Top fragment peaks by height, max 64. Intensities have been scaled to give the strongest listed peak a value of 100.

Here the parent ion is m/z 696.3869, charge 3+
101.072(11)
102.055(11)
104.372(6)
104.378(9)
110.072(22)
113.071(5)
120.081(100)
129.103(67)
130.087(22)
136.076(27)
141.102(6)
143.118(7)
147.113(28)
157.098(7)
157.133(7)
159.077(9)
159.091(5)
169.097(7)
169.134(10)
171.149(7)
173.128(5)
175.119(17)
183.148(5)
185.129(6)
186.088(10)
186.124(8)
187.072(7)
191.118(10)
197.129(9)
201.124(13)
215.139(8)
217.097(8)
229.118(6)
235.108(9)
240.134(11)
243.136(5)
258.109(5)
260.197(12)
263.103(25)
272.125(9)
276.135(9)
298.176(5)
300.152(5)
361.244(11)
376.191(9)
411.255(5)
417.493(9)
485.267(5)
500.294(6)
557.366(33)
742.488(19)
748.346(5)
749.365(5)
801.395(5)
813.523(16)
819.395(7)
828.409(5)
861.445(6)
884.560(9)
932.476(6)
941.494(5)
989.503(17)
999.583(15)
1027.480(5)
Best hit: FDIEKDALGVDAAGKPVTLK
Confidence in the match: very strong, 99%
Molecular formula: C94H155N23O30; Calculated mass: 2086.1310 Da; Precursor mass error: +3.8 ppm; Explained intensity: 70%; Backbone bonds with an ion: 14 of 19; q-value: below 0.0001
What each peak is:
| m/z | ion |
|---|---|
| 147.113 | y1 |
| 260.197 | y2 |
| 361.244 | y3 |
| 557.366 | y5 |
| 742.488 | y7 |
| 813.523 | y8 |
| 884.560 | y9 |
| 999.583 | y10 |
| 500.294 | y10^2 |
| 263.103 | b2 |
| 376.191 | b3 |
| 748.346 | b6 |
| 819.395 | b7 |
| 932.476 | b8 |
| 989.503 | b9 |
| 129.103 | y1-18 |
| 130.087 | y1-17 |
| 235.108 | a2 |
| 157.098 | internal GV |
| 157.133 | internal AL-28 |
| 159.077 | internal DA-28 |
| 169.134 | internal PV-28 |
| 173.128 | internal VT-28 |
| 185.129 | internal AL |
| 186.124 | internal GK |
| 187.072 | internal DA |
| 197.129 | internal PV |
| 201.124 | internal VT |
| 215.139 | internal TL |
| 229.118 | internal DI |
| 243.136 | internal IE |
| 258.109 | internal DAA |
| 272.125 | internal GVD |
| 298.176 | internal PVT |
| 102.055 | imm(E) |
| 120.081 | imm(F) |

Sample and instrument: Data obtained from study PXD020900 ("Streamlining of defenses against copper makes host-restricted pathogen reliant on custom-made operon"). Sample species: Bordetella bronchiseptica. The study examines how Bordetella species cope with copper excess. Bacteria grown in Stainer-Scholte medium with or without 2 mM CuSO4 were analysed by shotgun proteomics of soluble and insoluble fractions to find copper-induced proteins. Sample conditions: material: cells; medium: Stainer-Scholte medium. The proteins were cleaved with trypsin. Measured on Q Exactive.